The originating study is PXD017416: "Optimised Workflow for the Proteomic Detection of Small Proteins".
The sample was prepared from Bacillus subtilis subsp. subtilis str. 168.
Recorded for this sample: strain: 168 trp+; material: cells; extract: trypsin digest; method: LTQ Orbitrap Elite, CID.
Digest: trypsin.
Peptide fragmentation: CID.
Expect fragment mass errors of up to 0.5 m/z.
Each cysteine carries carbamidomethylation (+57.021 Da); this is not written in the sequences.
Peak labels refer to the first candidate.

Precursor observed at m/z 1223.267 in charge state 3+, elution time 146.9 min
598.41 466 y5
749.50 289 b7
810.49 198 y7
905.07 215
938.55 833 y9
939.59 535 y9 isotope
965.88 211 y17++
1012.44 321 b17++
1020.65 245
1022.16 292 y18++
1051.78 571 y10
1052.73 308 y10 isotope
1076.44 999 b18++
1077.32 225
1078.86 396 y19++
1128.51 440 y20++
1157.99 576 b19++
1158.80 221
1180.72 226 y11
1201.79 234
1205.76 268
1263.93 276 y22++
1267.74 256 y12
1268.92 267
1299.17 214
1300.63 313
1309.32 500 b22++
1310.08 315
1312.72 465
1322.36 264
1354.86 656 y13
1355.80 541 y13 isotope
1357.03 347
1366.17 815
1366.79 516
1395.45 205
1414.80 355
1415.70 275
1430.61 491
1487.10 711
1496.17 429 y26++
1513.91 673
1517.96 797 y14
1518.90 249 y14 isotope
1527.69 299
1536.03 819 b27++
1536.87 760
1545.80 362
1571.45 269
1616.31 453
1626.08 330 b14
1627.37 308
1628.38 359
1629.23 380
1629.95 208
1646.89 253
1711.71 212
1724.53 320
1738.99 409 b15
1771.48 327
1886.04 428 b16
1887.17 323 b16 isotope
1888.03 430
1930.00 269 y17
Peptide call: ISQSYVAYDDRDVLLFHQYSSEIGALVCSFGK
Conf.: high
Other candidates: n/a
PTMs: only the fixed ones
Formula: C165H247N41O52S
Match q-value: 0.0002
Taxon: Bacillus subtilis
Precursor neutral mass: 3666.779 Da
Order not shown by the fragments: I1-V6, Y8-D10, R11-D12, G24-A25, L26-V27, C28-K32